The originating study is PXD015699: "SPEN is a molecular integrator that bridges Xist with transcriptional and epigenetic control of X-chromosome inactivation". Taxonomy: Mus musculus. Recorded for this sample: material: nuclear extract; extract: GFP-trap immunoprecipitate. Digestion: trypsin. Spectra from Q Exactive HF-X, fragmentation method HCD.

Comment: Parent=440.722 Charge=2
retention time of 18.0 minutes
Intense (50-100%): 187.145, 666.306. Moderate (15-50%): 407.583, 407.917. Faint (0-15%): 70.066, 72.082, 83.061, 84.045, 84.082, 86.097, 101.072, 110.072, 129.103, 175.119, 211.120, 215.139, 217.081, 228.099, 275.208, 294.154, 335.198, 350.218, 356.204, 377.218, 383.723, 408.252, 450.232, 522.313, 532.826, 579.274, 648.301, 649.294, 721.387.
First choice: TISESTSR [high, 98%]
Modified residues: none
Calculated mass: 879.4298 Da
Share of listed intensity explained: 61%
Protein match: Zinc finger CCCH domain-containing protein 13 (Zc3h13, E9Q784)
Residues the ladder does not order: T1-I2, S5-S7
Identified fragments:
ion	m/z
a2	187.145
y6	666.306
b2	215.139
imm(L/I)	86.097
y4	450.232
y1	175.119
y5	579.274
int(SE)	217.081
y6-H2O	648.301
imm(E-H2O)	84.045